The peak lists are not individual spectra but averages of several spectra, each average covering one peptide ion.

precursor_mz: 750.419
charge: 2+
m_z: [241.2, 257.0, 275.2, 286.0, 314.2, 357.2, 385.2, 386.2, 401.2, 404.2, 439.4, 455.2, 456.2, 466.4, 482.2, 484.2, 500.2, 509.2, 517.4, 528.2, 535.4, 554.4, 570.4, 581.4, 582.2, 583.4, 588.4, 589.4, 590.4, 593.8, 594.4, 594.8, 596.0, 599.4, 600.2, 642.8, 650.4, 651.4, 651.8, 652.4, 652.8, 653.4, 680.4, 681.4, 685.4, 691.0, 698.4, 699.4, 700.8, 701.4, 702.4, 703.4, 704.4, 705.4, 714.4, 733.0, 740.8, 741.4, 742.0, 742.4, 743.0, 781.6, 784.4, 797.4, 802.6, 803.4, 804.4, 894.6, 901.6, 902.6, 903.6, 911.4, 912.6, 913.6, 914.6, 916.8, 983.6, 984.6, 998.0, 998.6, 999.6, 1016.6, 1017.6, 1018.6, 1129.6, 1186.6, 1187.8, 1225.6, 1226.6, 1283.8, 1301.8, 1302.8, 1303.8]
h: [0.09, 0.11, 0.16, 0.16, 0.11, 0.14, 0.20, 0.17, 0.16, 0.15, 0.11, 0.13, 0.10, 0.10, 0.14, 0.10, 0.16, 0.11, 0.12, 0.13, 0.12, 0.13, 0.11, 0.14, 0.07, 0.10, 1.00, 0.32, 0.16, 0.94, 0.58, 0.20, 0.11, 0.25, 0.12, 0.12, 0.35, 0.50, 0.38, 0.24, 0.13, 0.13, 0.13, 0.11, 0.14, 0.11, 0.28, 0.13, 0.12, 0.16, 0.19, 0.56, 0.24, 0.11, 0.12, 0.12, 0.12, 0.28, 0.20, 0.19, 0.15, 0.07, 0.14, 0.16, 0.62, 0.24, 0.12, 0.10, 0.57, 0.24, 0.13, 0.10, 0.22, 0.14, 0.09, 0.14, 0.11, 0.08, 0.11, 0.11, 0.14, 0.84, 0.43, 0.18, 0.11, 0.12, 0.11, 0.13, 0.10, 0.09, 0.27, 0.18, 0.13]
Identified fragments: 275.2 y2, 314.2 b3, 404.2 y3, 466.4 b5-H2O, 484.2 b5, 517.4 y4, 570.4 y5-H2O, 581.4 b6-H2O, 588.4 y5, 589.4 y5 13C, 593.8 y11(2+), 599.4 b6, 651.4 y12(2+), 680.4 b7-H2O, 685.4 y6-H2O, 698.4 b7, 699.4 b7 13C, 703.4 y6, 704.4 y6 13C, 741.4 p-H2O(2+), 797.4 b8, 802.6 y7, 803.4 y7 13C, 894.6 b9-H2O, 901.6 y8, 902.6 y8 13C, 912.6 b9, 913.6 b9 13C, 983.6 b10, 984.6 b10 13C, 998.6 y9-H2O, 999.6 y9-NH3, 1016.6 y9, 1017.6 y9 13C, 1129.6 y10, 1186.6 y11, 1225.6 b12, 1226.6 b12 13C, 1301.8 y12, 1302.8 y12 13C
Peptide call: VVDGLDVVDAIEKK (confidence 0.99)
Modified residues: none
Calculated mass: 1498.8243 Da
Intensity explained: 57%

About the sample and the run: The biological source of the sample is Danio rerio. The method of fragmentation was CID. MS2 resolution: low (0.5 m/z tolerance).